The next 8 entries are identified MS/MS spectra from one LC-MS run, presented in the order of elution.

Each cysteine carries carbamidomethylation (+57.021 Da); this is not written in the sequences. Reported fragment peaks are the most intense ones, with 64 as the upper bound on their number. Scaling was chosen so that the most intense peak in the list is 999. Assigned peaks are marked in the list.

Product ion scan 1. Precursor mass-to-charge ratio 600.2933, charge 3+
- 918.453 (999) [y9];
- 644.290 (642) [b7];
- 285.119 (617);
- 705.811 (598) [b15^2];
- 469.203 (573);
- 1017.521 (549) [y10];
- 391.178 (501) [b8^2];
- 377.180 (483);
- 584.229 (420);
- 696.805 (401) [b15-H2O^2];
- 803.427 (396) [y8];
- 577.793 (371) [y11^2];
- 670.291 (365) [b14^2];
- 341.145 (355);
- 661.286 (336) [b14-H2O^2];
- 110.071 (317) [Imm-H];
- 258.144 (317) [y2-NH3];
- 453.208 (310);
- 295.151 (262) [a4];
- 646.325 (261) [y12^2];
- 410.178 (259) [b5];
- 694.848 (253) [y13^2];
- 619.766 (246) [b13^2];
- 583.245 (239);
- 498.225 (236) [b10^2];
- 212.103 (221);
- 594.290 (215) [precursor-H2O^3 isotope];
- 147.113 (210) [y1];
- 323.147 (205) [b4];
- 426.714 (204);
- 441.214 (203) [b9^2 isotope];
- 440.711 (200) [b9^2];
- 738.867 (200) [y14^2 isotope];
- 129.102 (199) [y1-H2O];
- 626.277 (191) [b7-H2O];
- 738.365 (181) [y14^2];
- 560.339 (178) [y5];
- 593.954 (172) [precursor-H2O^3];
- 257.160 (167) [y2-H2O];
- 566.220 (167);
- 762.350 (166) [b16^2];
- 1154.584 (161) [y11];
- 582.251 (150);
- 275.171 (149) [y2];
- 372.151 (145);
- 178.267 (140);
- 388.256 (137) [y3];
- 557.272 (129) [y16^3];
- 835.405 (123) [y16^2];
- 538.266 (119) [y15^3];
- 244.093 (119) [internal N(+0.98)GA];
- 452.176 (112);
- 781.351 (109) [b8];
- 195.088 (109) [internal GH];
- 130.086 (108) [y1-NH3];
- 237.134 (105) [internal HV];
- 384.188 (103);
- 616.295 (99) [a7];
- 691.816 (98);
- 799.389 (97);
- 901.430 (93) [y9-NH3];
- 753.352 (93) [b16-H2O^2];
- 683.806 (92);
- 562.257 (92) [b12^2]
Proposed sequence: GAGHSPHHVN(+0.98)GADTALQK selected as M+1
Certainty: 90%
Elemental formula: C75H116N26O26; Cleavages seen: 15 of 17; Taxon: Saccharomyces cerevisiae

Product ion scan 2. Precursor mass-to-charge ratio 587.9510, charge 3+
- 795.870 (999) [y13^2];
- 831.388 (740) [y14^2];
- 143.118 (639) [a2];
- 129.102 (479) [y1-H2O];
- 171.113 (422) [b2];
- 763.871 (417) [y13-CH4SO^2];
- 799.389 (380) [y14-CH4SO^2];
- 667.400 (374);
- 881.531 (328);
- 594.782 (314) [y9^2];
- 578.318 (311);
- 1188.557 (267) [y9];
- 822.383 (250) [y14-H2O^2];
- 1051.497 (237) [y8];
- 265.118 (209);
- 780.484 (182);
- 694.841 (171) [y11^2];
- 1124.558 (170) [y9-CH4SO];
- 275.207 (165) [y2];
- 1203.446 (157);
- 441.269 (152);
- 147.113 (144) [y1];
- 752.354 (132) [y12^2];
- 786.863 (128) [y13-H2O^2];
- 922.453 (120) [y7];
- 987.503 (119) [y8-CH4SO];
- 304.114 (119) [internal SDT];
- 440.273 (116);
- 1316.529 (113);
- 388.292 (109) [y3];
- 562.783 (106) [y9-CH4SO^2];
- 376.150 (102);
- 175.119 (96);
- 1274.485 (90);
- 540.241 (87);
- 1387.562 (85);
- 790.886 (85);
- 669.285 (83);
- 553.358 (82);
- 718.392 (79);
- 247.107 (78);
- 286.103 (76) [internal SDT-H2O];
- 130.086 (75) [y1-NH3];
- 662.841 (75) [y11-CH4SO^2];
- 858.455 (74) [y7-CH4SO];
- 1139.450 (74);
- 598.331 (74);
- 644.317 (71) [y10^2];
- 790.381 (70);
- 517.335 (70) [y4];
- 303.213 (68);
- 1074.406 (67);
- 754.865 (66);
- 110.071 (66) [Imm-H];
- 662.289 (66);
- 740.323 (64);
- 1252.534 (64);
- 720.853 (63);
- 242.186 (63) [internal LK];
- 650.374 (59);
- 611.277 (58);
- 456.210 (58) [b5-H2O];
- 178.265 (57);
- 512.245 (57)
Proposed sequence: VASDTVHEM(+15.99)EEELKK selected as M+1
Certainty: 99%
Elemental formula: C73H121N19O29S; Cleavages seen: 12 of 14; Taxon: Saccharomyces cerevisiae

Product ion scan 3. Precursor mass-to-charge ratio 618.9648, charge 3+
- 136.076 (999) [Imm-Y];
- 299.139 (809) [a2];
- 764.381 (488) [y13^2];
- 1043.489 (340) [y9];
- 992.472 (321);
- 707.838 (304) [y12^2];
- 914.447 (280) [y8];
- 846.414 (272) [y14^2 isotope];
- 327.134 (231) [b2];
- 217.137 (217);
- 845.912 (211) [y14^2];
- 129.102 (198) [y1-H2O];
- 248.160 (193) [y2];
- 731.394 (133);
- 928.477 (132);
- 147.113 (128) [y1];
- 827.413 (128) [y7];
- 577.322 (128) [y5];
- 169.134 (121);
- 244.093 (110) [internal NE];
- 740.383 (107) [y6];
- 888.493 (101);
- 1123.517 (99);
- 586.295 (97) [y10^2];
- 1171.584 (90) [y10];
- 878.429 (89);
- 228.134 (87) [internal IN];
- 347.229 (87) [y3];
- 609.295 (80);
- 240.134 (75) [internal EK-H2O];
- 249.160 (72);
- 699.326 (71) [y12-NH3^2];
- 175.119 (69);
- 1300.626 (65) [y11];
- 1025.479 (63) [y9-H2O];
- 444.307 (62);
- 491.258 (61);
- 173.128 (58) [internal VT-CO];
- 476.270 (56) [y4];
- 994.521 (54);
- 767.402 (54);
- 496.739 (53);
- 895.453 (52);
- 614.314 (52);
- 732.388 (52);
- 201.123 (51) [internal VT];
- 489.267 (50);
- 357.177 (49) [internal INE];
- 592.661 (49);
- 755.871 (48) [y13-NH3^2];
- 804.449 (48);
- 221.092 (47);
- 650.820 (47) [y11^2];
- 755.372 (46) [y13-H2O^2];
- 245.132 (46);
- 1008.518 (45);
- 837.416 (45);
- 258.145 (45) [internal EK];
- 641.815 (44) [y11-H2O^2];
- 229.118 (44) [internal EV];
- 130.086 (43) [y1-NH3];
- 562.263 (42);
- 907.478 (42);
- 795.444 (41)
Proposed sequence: YYINEKESSYTEVTK selected as M+1
Certainty: 99%
Elemental formula: C83H124N18O30; Cleavages seen: 14 of 14; Taxon: Saccharomyces cerevisiae

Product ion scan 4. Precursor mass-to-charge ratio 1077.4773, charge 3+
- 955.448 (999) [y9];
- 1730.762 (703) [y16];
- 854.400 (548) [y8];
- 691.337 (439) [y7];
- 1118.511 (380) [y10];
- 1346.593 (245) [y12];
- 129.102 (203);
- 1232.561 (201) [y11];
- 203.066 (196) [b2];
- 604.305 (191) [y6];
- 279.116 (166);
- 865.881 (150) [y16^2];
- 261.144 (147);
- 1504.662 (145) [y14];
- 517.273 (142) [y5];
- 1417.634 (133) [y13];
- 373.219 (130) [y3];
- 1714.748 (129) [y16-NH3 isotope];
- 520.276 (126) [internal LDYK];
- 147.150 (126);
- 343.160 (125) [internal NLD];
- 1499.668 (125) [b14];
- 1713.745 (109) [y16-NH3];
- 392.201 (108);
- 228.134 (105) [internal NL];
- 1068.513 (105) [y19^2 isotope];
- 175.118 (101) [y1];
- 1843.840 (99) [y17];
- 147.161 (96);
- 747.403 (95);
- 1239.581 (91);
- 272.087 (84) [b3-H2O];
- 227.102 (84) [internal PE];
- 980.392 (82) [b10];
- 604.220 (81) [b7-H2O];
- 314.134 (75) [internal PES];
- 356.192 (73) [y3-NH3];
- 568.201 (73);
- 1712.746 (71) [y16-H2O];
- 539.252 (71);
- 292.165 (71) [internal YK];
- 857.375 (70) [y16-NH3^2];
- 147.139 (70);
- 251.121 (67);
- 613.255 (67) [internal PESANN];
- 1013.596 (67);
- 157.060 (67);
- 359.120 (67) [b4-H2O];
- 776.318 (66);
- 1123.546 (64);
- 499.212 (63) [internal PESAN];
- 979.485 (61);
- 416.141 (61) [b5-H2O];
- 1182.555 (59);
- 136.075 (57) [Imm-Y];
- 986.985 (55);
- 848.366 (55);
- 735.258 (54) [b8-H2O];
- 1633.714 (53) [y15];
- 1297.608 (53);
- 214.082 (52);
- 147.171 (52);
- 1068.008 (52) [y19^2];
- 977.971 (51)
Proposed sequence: SDSSGSTMNLDYKLPESANNYTYSSGSPTR selected as M+1
Certainty: 98%
Elemental formula: C134H205N37O54S; Cleavages seen: 18 of 29; Taxon: Saccharomyces cerevisiae

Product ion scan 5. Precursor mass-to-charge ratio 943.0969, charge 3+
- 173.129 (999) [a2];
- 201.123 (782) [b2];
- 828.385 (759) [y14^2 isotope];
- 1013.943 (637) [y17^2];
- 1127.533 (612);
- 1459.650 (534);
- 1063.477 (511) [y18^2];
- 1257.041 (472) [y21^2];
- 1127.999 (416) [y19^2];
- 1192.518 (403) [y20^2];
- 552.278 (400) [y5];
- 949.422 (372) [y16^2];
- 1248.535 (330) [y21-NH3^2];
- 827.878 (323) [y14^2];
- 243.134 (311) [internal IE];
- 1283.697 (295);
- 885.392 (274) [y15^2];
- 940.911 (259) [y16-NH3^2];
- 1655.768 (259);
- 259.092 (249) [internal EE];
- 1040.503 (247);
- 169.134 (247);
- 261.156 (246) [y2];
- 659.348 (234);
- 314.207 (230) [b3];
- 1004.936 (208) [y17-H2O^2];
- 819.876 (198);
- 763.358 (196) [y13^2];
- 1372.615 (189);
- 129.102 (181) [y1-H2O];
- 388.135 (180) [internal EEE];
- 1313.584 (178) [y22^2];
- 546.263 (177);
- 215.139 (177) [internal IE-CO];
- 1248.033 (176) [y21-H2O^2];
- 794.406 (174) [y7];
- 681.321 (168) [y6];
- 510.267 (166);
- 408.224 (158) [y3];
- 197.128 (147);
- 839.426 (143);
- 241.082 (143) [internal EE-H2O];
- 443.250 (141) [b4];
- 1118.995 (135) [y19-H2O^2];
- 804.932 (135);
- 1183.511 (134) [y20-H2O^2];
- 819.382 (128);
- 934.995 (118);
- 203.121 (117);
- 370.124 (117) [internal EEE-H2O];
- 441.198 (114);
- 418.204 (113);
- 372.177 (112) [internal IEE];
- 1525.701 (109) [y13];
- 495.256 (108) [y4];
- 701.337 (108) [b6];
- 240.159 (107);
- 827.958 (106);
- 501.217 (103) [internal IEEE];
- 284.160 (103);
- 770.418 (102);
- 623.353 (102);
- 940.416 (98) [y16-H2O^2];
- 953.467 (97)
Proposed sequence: SLIEEEVEQDEGQCRTELEGSFNK selected as M+1
Certainty: 99%
Elemental formula: C116H184N32O48S; Cleavages seen: 16 of 23; Taxon: Saccharomyces cerevisiae

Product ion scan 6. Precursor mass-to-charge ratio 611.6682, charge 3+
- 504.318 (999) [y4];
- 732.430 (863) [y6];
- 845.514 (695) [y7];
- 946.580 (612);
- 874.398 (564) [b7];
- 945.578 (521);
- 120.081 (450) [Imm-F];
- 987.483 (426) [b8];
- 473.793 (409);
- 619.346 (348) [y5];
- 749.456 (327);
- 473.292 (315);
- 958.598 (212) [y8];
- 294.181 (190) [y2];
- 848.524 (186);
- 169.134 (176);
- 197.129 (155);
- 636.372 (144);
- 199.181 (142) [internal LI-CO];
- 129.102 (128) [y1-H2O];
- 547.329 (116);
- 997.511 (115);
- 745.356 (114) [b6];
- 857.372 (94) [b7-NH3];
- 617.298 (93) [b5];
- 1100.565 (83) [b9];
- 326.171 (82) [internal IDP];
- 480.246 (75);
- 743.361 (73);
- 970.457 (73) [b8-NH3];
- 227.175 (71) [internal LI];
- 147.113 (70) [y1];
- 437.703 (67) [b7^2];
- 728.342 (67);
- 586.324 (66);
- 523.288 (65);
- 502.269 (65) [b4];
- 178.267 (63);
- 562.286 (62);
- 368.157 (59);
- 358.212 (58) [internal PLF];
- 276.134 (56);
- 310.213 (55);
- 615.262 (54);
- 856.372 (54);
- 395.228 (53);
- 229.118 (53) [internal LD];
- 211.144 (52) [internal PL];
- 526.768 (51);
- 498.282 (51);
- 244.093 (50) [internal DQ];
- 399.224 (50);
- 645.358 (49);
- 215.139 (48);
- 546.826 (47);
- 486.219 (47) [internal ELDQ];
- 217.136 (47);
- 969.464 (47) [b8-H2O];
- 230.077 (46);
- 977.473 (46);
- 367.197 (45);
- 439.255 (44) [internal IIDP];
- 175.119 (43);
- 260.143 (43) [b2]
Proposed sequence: MKELDQELIIDPLFK selected as M+1
Certainty: 99%
Elemental formula: C84H138N18O25S; Cleavages seen: 11 of 14; Taxon: Saccharomyces cerevisiae

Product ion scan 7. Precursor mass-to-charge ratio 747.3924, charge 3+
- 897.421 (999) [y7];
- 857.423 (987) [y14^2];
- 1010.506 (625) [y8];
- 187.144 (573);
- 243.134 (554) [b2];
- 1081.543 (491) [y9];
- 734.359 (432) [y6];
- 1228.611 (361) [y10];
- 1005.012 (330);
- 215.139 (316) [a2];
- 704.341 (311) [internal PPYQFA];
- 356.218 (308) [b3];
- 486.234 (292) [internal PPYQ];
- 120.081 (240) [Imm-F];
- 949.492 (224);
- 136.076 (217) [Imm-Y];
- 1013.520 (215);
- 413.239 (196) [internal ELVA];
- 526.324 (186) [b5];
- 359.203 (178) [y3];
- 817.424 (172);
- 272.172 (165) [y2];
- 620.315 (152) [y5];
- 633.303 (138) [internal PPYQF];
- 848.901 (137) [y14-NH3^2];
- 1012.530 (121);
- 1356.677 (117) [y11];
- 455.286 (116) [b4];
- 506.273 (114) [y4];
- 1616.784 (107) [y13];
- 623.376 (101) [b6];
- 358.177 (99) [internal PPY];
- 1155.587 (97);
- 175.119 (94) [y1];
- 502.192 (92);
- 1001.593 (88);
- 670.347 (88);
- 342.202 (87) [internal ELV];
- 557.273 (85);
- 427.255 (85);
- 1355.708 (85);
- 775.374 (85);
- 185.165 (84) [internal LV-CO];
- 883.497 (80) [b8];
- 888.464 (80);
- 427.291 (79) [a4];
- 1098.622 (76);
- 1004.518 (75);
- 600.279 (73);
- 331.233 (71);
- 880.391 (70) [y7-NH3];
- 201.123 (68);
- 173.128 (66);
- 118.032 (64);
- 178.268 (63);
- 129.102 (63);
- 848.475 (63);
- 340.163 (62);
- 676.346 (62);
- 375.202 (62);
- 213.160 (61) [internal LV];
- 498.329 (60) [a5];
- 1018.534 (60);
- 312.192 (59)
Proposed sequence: IELVAPPYQFAIYNNFSPR selected as M+1
Certainty: 99%
Elemental formula: C107H155N25O28; Cleavages seen: 16 of 18; Taxon: Saccharomyces cerevisiae

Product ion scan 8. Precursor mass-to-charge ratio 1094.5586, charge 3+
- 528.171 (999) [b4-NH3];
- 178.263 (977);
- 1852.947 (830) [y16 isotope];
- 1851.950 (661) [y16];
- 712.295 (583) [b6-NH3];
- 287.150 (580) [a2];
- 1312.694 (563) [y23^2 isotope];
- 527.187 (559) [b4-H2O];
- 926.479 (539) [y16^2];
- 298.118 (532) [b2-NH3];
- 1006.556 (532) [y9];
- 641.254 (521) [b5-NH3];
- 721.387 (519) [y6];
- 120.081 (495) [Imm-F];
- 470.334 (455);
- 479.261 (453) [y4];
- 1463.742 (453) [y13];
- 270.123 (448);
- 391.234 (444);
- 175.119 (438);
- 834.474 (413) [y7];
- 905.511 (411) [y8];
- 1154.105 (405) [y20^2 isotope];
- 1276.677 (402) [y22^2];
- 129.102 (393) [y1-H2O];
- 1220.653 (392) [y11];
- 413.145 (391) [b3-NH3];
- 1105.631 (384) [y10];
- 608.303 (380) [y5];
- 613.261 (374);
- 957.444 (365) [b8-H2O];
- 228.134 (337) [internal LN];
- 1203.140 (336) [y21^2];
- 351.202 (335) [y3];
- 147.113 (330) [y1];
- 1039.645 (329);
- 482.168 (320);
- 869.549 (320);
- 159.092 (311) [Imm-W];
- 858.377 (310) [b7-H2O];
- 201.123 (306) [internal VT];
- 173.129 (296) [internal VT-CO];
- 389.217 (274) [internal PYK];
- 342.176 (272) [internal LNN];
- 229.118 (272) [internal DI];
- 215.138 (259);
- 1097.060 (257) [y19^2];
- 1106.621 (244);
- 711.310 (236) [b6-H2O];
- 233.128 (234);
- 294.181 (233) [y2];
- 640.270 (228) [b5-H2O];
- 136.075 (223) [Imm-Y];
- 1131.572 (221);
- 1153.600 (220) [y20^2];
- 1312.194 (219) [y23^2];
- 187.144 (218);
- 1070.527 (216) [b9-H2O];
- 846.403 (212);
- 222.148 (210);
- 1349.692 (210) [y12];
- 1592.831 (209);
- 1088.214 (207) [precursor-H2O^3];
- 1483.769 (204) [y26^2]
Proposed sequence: QWDDIAFVLNNLPYKNEDVTALLEQGFK selected as M+1
Certainty: 99%
Elemental formula: C151H226N36O46; Cleavages seen: 20 of 27; Taxon: Saccharomyces cerevisiae

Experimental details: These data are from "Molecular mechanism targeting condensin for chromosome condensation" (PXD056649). Sample: Saccharomyces cerevisiae. Sample conditions: material: recombinant full-length Sgo1 with condensin holo-complex; treatment: BS3 crosslinking; extract: gel band, GluC then trypsin digest. Digest: trypsin. Analysis was carried out on Orbitrap Fusion Lumos.